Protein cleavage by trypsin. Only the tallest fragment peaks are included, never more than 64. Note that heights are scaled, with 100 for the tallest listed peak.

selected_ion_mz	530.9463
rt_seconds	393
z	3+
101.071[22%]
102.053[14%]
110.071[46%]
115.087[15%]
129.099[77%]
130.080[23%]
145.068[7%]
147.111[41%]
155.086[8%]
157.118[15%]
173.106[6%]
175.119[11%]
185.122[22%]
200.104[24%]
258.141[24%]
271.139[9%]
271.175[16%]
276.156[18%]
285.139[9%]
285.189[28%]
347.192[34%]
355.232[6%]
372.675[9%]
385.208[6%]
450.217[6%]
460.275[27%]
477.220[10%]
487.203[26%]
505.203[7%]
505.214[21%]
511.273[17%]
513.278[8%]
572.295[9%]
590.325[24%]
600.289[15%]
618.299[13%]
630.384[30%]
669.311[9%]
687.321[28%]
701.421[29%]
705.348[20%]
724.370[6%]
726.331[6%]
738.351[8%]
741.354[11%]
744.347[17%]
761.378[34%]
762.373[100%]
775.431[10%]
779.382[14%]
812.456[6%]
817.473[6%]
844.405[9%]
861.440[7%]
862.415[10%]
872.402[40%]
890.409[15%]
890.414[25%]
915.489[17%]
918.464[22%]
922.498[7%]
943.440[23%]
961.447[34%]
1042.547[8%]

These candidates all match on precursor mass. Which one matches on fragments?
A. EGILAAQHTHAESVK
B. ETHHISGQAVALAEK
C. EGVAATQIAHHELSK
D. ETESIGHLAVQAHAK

B, ETHHISGQAVALAEK.

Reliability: 0.99
Fragment assignments:
147.11	y1
276.16	y2
347.19	y3
460.28	y4
630.38	y6
701.42	y7
505.21	b4
618.30	b5
890.41	b8
961.45	b9
258.14	y2-H2O
812.46	y8-NH3
487.20	b4-H2O
600.29	b5-H2O
687.32	b6-H2O
744.35	b7-H2O
372.68	b7-H2O 2+
872.40	b8-H2O
943.44	b9-H2O
477.22	a4
862.42	a8
200.10	int. QA
355.23	int. AVAL
385.21	int. ALAE
101.07	imm. Q
110.07	imm. H